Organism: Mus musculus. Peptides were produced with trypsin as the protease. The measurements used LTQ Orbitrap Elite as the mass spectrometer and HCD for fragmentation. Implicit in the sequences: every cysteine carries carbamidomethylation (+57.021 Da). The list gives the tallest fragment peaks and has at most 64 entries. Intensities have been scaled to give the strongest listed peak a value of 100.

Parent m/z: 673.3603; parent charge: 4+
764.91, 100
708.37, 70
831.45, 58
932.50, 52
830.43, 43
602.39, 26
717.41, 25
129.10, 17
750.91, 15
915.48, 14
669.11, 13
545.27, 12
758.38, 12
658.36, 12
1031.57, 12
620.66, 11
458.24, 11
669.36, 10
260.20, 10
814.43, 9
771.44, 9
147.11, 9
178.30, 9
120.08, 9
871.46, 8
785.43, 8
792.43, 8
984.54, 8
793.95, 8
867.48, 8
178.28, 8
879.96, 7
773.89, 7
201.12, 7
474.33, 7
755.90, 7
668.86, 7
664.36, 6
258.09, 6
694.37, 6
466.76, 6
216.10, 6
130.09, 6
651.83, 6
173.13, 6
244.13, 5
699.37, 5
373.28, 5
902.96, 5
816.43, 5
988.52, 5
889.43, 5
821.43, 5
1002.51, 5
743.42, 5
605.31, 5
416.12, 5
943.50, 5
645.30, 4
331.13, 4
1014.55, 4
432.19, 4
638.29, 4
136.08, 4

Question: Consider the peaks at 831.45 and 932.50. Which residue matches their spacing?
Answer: The residue mass of threonine (T) is 101.05, which matches the gap of 101.05.

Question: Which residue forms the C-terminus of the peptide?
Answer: K = lysine.

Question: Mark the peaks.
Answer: 147.11 is y1 +K, 260.20 is y2 +L, 373.28 is y3 +I, 474.33 is y4 +T, 602.39 is y6 +GA, 717.41 is y7 +D, 831.45 is y8 +N, 932.50 is y9 +T, 466.76 is y9(2+), 1031.57 is y10 +V, 432.19 is b4, 545.27 is b5 +I, 658.36 is b6 +L, 771.44 is b7 +L, 708.37 is b14(2+), 764.91 is b15(2+) +L, 830.43 is b16(2+) +M, 879.96 is b17(2+) +V, 620.66 is b18(3+) +T, 129.10 is y1-H2O, 130.09 is y1-NH3, 814.43 is y8-NH3, 915.48 is y9-NH3, 458.24 is y9-NH3(2+), 1014.55 is y10-NH3, 755.90 is b15-H2O(2+), 821.43 is b16-H2O(2+), 668.86 is precursor-H2O(4+), 669.11 is precursor-NH3(4+), 173.13 is int LS-CO, 201.12 is int LS, 216.10 is int TN, 244.13 is int DK, 331.13 is int TND, 669.36 is precursor-NH3(4+) M+1

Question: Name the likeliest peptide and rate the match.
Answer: GMDKILLSSGRDAALMVTNDGATILK
Reliability: secure, 99%
Could also be: none in contention

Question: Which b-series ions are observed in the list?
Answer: b4, b5, b6, b7, b14, b15, b16, b17 and b18.